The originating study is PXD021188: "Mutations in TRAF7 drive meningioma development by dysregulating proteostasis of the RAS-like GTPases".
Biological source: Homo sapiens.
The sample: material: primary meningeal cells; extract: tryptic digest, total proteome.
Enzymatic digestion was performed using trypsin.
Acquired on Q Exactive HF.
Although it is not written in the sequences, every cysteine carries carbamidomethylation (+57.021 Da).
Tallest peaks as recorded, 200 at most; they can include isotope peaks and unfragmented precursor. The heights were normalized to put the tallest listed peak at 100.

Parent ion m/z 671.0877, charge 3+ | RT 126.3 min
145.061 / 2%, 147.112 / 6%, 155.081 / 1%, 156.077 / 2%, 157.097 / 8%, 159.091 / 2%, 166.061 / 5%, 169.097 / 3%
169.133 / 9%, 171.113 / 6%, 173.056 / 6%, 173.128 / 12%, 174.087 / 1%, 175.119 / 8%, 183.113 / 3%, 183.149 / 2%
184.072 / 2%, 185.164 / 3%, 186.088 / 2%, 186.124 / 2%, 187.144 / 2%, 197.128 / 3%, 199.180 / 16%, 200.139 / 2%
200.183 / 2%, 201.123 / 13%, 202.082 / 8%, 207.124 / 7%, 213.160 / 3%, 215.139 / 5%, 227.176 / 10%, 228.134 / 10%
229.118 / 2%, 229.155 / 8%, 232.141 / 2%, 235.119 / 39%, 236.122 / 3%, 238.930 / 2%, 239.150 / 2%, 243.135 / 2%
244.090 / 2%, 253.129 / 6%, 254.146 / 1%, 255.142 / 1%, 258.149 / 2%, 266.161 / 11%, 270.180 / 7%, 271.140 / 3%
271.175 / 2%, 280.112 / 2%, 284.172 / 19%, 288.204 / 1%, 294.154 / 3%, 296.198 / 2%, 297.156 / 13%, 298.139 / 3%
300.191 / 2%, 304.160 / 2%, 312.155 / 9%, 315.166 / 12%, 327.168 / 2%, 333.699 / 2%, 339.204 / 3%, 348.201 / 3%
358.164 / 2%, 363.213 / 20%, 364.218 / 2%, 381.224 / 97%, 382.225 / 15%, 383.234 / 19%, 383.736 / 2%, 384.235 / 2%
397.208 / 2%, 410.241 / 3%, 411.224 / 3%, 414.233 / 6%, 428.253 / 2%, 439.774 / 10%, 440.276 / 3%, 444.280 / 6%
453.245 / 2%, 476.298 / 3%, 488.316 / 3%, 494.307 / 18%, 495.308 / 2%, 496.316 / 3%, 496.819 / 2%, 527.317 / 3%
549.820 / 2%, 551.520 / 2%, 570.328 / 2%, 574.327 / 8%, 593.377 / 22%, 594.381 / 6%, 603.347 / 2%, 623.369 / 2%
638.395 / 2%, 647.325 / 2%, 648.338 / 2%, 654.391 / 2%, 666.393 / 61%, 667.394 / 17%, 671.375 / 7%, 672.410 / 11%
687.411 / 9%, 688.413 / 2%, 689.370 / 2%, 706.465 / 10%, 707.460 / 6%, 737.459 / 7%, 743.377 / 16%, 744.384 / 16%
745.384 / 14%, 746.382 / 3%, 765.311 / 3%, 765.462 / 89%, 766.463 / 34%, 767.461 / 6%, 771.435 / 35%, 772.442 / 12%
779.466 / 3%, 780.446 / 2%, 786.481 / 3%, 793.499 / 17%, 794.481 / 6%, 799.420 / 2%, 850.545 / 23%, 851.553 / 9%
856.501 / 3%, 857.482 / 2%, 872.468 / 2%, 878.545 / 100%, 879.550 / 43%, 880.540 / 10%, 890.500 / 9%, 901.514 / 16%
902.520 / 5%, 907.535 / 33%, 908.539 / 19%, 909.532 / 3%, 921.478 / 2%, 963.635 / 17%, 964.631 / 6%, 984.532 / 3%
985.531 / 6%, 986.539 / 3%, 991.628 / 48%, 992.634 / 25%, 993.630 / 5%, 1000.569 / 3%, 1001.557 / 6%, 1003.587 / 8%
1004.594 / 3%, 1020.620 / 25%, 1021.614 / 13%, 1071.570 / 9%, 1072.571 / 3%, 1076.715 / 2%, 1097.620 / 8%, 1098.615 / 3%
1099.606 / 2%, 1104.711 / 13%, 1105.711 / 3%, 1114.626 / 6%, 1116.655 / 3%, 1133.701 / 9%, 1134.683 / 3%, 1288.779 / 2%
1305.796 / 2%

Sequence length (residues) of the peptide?
18 residues.

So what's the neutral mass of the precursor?
Computed: 2010.241 Da. Method: (m/z − 1.00728) × 3.

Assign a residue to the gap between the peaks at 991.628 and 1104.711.
The gap is 113.083, which matches leucine or isoleucine (L/I), residue mass 113.084.

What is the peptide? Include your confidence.
VRIPAEVLILNSIVLPHK 0.99

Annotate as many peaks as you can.
147.112  y1
169.097  internal PA
173.128  internal SI-CO
174.087  internal NS-CO
183.113  internal SI-H2O
184.072  internal NS-H2O
185.164  internal VL-CO
199.180  internal LI-CO
200.139  internal LN-CO
200.183  internal LI-CO isotope
201.123  internal SI
202.082  internal NS
207.124  internal PH-CO
213.160  internal VL
227.176  internal LI
228.134  internal LN
229.118  internal EV
235.119  internal PH
236.122  internal PH isotope
239.150  b2-NH3
266.161  y2-H2O
284.172  y2
297.156  internal LNS-H2O
298.139  internal PAE
300.191  internal SIV
315.166  internal LNS
333.699  b6++
348.201  internal LPH
363.213  y3-H2O
364.218  y3-H2O isotope
381.224  y3
382.225  y3 isotope
383.234  b7++
383.736  b7++ isotope
397.208  internal PAEV
411.224  internal IPAE
414.233  internal NSIV
428.253  internal ILNS
439.774  b8++
440.276  b8++ isotope
476.298  y4-H2O
494.307  y4
495.308  y4 isotope
496.316  b9++
496.819  b9++ isotope
593.377  y5
594.381  y5 isotope
638.395  a6
666.393  b6
667.394  b6 isotope
706.465  y6
765.462  b7
766.463  b7 isotope
767.461  b7 2nd isotope
793.499  y7
850.545  a8
851.553  a8 isotope
878.545  b8
879.550  b8 isotope
890.500  y8-NH3
907.535  y8
908.539  y8 isotope
963.635  a9
964.631  a9 isotope
991.628  b9
992.634  b9 isotope
993.630  b9 2nd isotope
1003.587  y9-NH3
1004.594  y9-NH3 isotope
1020.620  y9
1076.715  a10
1104.711  b10
1105.711  b10 isotope
1133.701  y10
1305.796  b12

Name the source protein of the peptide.
Mannose-1-phosphate guanylyltransferase regulatory subunit alpha (GMPPA, Q96IJ6), residues 391 to 408.

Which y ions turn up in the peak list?
y1, y2, y3, y4, y5, y6, y7, y8, y9 and y10.

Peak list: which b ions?
b6, b7, b8, b9, b10 and b12.

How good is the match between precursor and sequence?
Theoretical m/z = 671.0857, thus error = +2.9 ppm.